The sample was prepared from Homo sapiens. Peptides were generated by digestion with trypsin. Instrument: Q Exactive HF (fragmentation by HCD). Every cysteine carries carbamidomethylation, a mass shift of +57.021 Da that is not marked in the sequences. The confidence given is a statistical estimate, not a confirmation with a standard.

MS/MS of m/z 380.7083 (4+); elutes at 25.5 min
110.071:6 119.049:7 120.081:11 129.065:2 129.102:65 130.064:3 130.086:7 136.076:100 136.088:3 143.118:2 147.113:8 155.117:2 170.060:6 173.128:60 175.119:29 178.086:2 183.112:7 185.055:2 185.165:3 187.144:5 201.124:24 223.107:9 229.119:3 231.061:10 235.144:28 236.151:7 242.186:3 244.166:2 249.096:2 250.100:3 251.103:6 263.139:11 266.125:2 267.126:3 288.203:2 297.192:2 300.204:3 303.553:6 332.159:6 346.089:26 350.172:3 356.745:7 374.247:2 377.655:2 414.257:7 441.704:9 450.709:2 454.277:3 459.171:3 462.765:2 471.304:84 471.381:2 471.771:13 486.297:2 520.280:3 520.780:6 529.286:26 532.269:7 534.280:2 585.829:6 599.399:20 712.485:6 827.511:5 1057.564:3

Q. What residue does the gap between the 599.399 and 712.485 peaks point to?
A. The gap is 113.086, which matches leucine or isoleucine (L/I), residue mass 113.084.

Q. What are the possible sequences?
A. VYSLN(+0.98)DDLKPAKR
Confidence: 0.99
Not ruled out: -

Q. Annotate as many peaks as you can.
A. 175.12: y1; 374.25: y3; 471.30: y4; 599.40: y5; 300.20: y5^2; 712.49: y6; 356.75: y6^2; 827.51: y7; 414.26: y7^2; 471.77: y8^2; 1057.56: y9; 529.29: y9^2; 585.83: y10^2; 263.14: b2; 350.17: b3; 454.28: y4-17; 462.77: y8-18^2; 520.28: y9-18^2; 332.16: b3-18; 235.14: a2; 173.13: internal SL-28; 183.11: internal SL-18; 201.12: internal SL; 223.11: internal YS-28; 229.12: internal LN(+0.98); 231.06: internal N(+0.98)D; 242.19: internal LK; 251.10: internal YS; 297.19: internal KPA; 346.09: internal N(+0.98)DD; 459.17: internal LN(+0.98)DD; 136.08: Imm-Y

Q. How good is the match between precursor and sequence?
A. The deviation from the calculated m/z of 380.7083 is -0.1 ppm.